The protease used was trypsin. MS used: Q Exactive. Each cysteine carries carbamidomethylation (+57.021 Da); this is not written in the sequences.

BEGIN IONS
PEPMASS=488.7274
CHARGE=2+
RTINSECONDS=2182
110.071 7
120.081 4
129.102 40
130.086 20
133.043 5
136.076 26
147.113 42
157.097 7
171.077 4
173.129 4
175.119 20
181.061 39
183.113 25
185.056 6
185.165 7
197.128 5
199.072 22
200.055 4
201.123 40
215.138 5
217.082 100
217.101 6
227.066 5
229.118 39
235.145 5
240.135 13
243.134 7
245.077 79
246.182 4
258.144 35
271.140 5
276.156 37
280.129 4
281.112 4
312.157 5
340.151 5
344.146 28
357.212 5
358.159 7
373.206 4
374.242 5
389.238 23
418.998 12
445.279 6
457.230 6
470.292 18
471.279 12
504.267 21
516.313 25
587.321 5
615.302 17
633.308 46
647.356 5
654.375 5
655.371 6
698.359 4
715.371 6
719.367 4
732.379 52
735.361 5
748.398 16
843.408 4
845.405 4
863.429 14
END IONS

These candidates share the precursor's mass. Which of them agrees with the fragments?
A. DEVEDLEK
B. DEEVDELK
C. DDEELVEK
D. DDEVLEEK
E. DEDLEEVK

A, namely DEVEDLEK.

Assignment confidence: almost certain, 99%
Peak identities: 129.102: y1-H2O, 130.086: y1-NH3, 147.113: y1, 215.138: int(LE-CO), 217.082: a2, 227.066: b2-H2O, 243.134: int(LE), 245.077: b2, 258.144: y2-H2O, 276.156: y2, 340.151: int(EVE-H2O), 344.146: b3, 358.159: int(EVE), 389.238: y3, 457.230: int(VEDL), 504.267: y4, 615.302: y5-H2O, 633.308: y5, 732.379: y6, 843.408: y7-H2O
Probably co-isolated: LDTMAAQVK (2+, m/z 488.76): 229.118: b2, 246.182: y2, 374.242: y3, 445.279: y4, 516.313: y5, 647.356: y6, 748.398: y7, 863.429: y8